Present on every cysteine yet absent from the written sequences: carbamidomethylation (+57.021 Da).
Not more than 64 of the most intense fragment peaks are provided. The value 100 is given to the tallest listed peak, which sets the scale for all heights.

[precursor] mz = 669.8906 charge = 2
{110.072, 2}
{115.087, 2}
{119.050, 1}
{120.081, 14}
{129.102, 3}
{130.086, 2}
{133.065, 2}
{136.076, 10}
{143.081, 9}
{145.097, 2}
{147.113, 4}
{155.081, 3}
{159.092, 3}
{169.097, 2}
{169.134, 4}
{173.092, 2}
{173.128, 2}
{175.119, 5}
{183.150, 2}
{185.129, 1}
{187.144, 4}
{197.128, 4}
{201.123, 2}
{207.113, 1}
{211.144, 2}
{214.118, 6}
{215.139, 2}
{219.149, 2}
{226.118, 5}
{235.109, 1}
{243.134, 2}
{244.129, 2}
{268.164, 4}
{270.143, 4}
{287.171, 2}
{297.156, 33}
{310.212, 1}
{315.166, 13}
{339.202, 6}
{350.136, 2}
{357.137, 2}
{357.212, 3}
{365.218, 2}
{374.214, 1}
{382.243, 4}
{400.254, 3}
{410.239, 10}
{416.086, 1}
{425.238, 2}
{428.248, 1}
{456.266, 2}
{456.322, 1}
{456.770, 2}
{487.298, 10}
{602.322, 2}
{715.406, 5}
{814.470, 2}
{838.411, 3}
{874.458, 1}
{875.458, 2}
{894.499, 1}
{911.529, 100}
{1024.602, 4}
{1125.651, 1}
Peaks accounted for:
- 115.087: a2+
- 143.081: b2+
- 145.097: int AT-CO
- 155.081: int AT-H2O
- 169.134: int PV-CO
- 173.092: int AT
- 175.119: y1+
- 183.150: int IP-CO
- 185.129: int LA
- 187.144: int TI-CO
- 197.128: int PV
- 211.144: int IP
- 214.118: b3+
- 215.139: int TI
- 226.118: int AAT-H2O
- 244.129: int AAT
- 287.171: a4+
- 297.156: b4-H2O+
- 310.212: int IPV
- 315.166: b4+
- 357.212: int AATI
- 374.214: y3+
- 400.254: a5+
- 410.239: b5-H2O+
- 425.238: int PVLD
- 428.248: b5+
- 456.266: y8++
- 456.770: y8++ iso1
- 487.298: y4+
- 602.322: y5+
- 715.406: y6+
- 814.470: y7+
- 894.499: y8-NH3+
- 911.529: y8+
- 1024.602: y9+
- 1125.651: y10+
Likeliest peptide: AAATIPVLDLAQR
Confidence in the match: firm, 99%
Mods: none | Elemental formula: C59H103N17O18 | Calculated monoisotopic mass: 1337.7667 Da | Precursor mass error: -0.0 ppm | Intensity explained: 76% | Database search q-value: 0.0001 | Order not fixed by the main ion series: A11-Q12

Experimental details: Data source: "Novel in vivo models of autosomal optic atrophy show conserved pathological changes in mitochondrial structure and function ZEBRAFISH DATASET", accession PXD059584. The sample comes from Danio rerio. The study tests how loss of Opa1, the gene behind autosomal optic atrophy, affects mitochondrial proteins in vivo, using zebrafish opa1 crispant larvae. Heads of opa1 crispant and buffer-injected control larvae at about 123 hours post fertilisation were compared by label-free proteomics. Conditions of this sample: material: larval heads. Digestion: trypsin. The mass spectrometer was Q Exactive. Multiply charged fragments may be listed at their singly charged m/z, since the data were charge-deconvoluted.